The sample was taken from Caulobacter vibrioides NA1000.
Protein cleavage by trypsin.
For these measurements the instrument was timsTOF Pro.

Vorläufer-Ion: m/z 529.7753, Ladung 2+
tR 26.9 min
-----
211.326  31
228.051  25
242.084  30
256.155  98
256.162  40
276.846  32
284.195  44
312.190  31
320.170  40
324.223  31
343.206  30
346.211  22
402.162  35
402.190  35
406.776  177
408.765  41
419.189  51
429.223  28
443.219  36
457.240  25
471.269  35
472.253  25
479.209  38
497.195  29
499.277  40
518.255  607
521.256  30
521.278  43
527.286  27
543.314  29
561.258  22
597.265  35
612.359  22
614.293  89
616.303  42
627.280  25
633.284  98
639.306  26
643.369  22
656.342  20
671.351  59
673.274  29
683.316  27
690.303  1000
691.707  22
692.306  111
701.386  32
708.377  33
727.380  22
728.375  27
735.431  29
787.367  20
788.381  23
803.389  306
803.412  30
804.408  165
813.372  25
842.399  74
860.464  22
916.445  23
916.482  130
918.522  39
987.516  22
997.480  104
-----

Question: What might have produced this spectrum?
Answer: AALLGDVRDE - secure, 99%

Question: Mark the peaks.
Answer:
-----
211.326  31 [?]
228.051  25 [?]
242.084  30 [?]
256.155  98 [?]
256.162  40 [b3+]
276.846  32 [?]
284.195  44 [int(LLG)]
312.190  31 [?]
320.170  40 [?]
324.223  31 [?]
343.206  30 [?]
346.211  22 [?]
402.162  35 [y3-NH3+]
402.190  35 [y7++]
406.776  177 [?]
408.765  41 [?]
419.189  51 [y3+]
429.223  28 [?]
443.219  36 [?]
457.240  25 [?]
471.269  35 [?]
472.253  25 [?]
479.209  38 [?]
497.195  29 [?]
499.277  40 [?]
518.255  607 [y4+]
521.256  30 [p-NH3++]
521.278  43 [?]
527.286  27 [?]
543.314  29 [?]
561.258  22 [?]
597.265  35 [?]
612.359  22 [?]
614.293  89 [?]
616.303  42 [?]
627.280  25 [?]
633.284  98 [y5+]
639.306  26 [?]
643.369  22 [?]
656.342  20 [?]
671.351  59 [?]
673.274  29 [y6-NH3+]
683.316  27 [?]
690.303  1000 [y6+]
691.707  22 [?]
692.306  111 [?]
701.386  32 [?]
708.377  33 [?]
727.380  22 [?]
728.375  27 [?]
735.431  29 [?]
787.367  20 [?]
788.381  23 [?]
803.389  306 [y7+]
803.412  30 [?]
804.408  165 [?]
813.372  25 [?]
842.399  74 [?]
860.464  22 [?]
916.445  23 [?]
916.482  130 [y8+]
918.522  39 [?]
987.516  22 [y9+]
997.480  104 [?]
-----

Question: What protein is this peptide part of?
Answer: DNA topoisomerase 4 subunit A (parC, O54478), residues 296 to 305.